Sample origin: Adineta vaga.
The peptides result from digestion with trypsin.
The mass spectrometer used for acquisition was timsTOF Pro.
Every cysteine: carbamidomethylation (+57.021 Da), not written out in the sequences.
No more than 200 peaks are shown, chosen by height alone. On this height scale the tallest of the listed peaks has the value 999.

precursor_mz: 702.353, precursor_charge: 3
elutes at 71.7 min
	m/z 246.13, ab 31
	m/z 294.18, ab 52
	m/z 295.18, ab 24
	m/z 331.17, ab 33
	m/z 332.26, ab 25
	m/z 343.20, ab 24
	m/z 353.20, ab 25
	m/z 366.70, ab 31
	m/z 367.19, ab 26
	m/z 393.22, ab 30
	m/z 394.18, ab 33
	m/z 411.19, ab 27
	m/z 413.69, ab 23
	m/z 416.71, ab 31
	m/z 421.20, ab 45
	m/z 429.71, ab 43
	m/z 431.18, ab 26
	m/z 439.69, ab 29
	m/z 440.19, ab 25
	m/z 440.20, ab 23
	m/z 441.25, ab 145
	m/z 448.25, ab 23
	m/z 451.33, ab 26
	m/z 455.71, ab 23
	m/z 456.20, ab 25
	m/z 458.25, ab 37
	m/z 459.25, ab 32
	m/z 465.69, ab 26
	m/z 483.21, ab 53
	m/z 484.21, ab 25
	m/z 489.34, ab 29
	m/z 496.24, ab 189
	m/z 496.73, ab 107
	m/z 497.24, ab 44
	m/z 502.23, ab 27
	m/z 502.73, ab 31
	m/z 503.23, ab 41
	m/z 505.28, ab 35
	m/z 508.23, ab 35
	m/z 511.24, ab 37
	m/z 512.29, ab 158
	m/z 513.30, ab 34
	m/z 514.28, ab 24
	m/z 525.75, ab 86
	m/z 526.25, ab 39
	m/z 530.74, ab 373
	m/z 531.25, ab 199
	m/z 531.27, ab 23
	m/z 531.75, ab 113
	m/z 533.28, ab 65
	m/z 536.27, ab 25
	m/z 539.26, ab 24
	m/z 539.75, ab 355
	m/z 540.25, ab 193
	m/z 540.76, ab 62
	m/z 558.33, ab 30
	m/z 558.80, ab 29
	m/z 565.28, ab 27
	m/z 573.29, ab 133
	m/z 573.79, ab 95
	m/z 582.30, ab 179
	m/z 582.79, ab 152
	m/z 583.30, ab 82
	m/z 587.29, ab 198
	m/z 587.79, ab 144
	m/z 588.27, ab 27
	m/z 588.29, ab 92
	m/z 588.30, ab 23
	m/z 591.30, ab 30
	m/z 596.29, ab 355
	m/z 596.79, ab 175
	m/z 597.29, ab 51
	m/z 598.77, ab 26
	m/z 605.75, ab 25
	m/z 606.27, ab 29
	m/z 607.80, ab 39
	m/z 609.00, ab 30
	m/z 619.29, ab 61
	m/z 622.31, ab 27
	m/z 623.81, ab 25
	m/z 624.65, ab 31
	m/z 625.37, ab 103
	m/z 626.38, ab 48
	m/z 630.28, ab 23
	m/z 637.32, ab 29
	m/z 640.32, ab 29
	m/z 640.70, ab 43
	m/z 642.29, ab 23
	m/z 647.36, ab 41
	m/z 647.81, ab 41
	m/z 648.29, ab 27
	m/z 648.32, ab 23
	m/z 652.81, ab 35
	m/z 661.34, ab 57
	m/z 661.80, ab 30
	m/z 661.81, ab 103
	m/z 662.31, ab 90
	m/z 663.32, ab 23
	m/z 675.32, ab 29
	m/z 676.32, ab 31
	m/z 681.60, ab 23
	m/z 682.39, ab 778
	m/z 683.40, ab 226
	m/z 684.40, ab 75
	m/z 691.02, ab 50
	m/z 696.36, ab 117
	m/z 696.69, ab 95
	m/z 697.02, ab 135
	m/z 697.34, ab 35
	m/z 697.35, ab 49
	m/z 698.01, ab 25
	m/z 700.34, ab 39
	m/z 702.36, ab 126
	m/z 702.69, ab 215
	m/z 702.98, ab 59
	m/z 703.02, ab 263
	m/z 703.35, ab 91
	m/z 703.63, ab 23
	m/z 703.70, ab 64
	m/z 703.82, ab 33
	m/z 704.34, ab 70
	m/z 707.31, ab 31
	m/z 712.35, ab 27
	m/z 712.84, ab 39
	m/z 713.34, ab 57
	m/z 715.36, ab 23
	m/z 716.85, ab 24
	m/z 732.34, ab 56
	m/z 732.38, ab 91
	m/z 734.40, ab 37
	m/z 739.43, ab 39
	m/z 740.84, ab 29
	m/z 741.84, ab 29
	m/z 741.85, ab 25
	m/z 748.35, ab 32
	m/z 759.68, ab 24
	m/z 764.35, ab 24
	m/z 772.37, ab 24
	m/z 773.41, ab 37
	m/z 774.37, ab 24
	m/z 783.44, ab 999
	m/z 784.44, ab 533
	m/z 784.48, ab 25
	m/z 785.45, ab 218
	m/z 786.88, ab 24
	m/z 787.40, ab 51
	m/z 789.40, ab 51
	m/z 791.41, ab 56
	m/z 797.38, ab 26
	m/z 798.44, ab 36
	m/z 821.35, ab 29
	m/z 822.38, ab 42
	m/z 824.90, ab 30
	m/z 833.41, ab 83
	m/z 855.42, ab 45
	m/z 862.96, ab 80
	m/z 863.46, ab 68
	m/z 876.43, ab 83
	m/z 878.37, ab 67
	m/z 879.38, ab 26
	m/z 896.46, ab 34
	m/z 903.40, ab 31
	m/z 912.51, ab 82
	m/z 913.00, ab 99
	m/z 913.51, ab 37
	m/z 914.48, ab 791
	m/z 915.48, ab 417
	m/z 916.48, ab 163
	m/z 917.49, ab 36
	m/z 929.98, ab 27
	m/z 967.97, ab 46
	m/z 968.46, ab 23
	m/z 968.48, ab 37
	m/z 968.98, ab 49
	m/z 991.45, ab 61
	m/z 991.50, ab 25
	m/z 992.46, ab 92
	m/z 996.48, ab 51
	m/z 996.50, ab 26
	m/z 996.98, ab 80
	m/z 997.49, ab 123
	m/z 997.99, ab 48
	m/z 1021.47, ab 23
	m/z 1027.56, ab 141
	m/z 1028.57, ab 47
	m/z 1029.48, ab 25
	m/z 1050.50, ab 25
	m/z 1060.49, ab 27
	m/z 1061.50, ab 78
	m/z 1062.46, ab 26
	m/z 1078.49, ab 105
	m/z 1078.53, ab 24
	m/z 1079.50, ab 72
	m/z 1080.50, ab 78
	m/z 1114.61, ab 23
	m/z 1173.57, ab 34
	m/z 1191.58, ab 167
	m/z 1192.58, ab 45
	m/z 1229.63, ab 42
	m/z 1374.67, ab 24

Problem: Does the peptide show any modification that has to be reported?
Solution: No reportable modification.

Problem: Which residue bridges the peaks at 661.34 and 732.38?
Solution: Between the peaks lies a gap of 71.04, matching alanine (A), for which the residue mass is 71.04.

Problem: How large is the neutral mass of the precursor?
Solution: The value is 2104.037 Da, the product of (m/z − 1.00728) and 3.

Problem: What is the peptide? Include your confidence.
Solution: IGPQHQAGSDSLMTGLAFFK (confidence 99%)

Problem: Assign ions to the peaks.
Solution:
294.18 → y2
331.17 → b6^2
343.20 → int. TGLA
366.70 → b7^2
394.18 → int. QHQ
429.71 → b9-18^2
441.25 → y3
496.24 → b10^2
496.73 → b10^2 iso1
497.24 → b10^2 iso2
505.28 → y9-18^2
512.29 → y4
513.30 → y4 iso1
514.28 → y9^2
530.74 → b11-18^2
531.25 → b11-18^2 iso1
531.75 → b11-18^2 iso2
533.28 → b5
539.75 → b11^2
540.25 → b11^2 iso1
540.76 → b11^2 iso2
587.29 → b12-18^2
587.79 → b12-18^2 iso1
588.29 → b12-18^2 iso2
596.29 → b12^2
596.79 → b12^2 iso1
597.29 → b12^2 iso2
619.29 → int. PQHQAG
625.37 → y5
626.38 → y5 iso1
652.81 → b13-18^2
661.34 → b6
661.81 → b13^2
662.31 → b13^2 iso1
682.39 → y6
683.40 → y6 iso1
684.40 → y6 iso2
696.36 → parent-18^3
696.69 → parent-18^3 iso1
697.02 → parent-18^3 iso2
697.35 → parent-18^3 iso3
702.36 → parent^3
702.69 → parent^3 iso1
703.02 → parent^3 iso2
703.35 → parent^3 iso3
712.35 → b14^2
712.84 → b14^2 iso1
713.34 → b14^2 iso2
715.36 → b7-17
732.34 → b15-17^2
732.38 → b7
740.84 → b15^2
772.37 → b8-17
783.44 → y7
784.44 → y7 iso1
785.45 → y7 iso2
786.88 → y15^2
789.40 → b8
797.38 → b16^2
855.42 → y16^2
876.43 → b9
896.46 → y8-18
914.48 → y8
915.48 → y8 iso1
916.48 → y8 iso2
917.49 → y8 iso3
967.97 → y18^2
968.46 → y18^2 iso1
991.45 → b10
996.48 → y19^2
996.98 → y19^2 iso1
997.49 → y19^2 iso2
997.99 → y19^2 iso3
1027.56 → y9
1028.57 → y9 iso1
1050.50 → a11
1060.49 → b11-18
1078.49 → b11
1079.50 → b11 iso1
1080.50 → b11 iso2
1114.61 → y10
1173.57 → b12-18
1191.58 → b12
1192.58 → b12 iso1
1229.63 → y11

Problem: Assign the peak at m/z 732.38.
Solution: m/z 732.38 is labelled b7, which refers to the first 7 residues (IGPQHQA), charge 1+.

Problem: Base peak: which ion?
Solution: m/z 783.44 is identified as y7, representing the last 7 residues (TGLAFFK), charge 1+.